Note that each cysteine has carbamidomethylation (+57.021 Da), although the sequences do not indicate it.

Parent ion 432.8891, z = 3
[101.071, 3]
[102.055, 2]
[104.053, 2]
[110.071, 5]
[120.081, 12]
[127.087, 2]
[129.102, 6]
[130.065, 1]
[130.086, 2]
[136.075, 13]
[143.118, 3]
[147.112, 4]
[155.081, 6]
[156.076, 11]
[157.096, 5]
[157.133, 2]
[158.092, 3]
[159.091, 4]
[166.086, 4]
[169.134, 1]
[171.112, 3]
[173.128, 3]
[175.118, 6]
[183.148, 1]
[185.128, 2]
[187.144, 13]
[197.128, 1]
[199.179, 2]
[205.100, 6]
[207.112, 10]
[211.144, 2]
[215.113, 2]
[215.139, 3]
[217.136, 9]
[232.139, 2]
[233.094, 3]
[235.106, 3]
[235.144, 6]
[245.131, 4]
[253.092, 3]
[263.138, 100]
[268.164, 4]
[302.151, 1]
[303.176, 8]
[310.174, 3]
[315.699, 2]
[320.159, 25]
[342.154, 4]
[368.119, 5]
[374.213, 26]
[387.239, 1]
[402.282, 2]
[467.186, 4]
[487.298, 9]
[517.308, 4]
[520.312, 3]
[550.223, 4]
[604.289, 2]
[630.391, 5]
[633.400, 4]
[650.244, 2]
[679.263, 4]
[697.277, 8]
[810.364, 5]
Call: DHDVTELIAAGR (firm)
Mods: none | Mass error: -1.2 ppm | Neutral mass: 1295.645 Da | Stretches of unproven order: D1-H2, T5-E6
Interpreted peaks: 102.055 (imm(E)); 110.071 (imm(H)); 158.092 (y1-NH3); 175.118 (y1); 215.113 (y2-NH3); 232.139 (y2); 253.092 (b2); 303.176 (y3); 368.119 (b3); 374.213 (y4); 467.186 (b4); 487.298 (y5); 550.223 (b5-H2O); 679.263 (b6-H2O); 697.277 (b6); 810.364 (b7)

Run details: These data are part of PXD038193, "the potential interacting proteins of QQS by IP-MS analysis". Derived from Arabidopsis thaliana. Conditions of this sample: material: anthers; time: flower stage 12-15; genotype: QQS overexpression (35S:QQS-Flag); extract: anti-FLAG immunoprecipitation. The digesting enzyme was trypsin. MS2 spectra: HCD, acquired on LTQ.